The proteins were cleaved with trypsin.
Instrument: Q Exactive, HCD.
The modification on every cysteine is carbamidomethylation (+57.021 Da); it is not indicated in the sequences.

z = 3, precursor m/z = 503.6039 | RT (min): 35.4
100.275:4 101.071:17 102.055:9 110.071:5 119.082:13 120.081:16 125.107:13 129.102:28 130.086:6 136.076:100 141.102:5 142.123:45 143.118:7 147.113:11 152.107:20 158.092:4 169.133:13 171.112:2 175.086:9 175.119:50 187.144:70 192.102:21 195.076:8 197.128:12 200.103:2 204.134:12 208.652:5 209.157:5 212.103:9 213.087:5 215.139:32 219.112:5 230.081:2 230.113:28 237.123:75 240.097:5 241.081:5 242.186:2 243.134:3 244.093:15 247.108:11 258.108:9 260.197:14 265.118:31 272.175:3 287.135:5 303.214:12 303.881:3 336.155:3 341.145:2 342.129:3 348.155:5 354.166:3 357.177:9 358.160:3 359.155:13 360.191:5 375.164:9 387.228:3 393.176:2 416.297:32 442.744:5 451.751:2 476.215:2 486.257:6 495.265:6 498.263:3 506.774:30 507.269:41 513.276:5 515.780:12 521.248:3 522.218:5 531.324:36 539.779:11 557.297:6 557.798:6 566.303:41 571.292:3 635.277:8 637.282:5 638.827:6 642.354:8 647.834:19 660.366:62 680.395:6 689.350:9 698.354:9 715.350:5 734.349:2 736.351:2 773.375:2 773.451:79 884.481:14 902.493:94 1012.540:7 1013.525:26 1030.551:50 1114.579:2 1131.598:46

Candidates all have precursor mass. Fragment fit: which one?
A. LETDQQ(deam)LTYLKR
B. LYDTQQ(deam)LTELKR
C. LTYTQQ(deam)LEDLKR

The answer is C.

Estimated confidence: 99%
Ions assigned: 101.071 [immonium Q] | 102.055 [immonium E] | 136.076 [immonium Y] | 158.092 [y1-NH3] | 175.119 [y1] | 187.144 [a2] | 197.128 [b2-H2O] | 208.652 [y3++] | 212.103 [internal TQ-H2O] | 215.139 [b2] | 230.113 [internal TQ] | 237.123 [internal TY-CO] | 242.186 [internal LK] | 243.134 [internal Q(deam)L] | 247.108 [internal TY-H2O] | 258.108 [internal QQ(deam)] | 265.118 [internal TY] | 303.214 [y2] | 341.145 [internal TQQ(deam)-H2O] | 358.160 [internal LED] | 359.155 [internal TQQ(deam)] | 360.191 [b3-H2O] | 375.164 [internal YTQ-H2O] | 387.228 [y6++] | 393.176 [internal YTQ] | 416.297 [y3] | 442.744 [y7-H2O++] | 451.751 [y7++] | 486.257 [internal EDLK] | 506.774 [y8-H2O++] | 507.269 [y8-NH3++] | 515.780 [y8++] | 522.218 [internal YTQQ(deam)] | 531.324 [y4] | 557.297 [y9-H2O++] | 557.798 [y9-H2O++ isotope] | 566.303 [y9++] | 638.827 [y10-H2O++] | 642.354 [y5-H2O] | 647.834 [y10++] | 660.366 [y5] | 689.350 [y11-H2O++] | 698.354 [y11++] | 736.351 [b6] | 773.451 [y6] | 884.481 [y7-H2O] | 902.493 [y7] | 1012.540 [y8-H2O] | 1013.525 [y8-NH3] | 1030.551 [y8] | 1114.579 [y9-NH3] | 1131.598 [y9]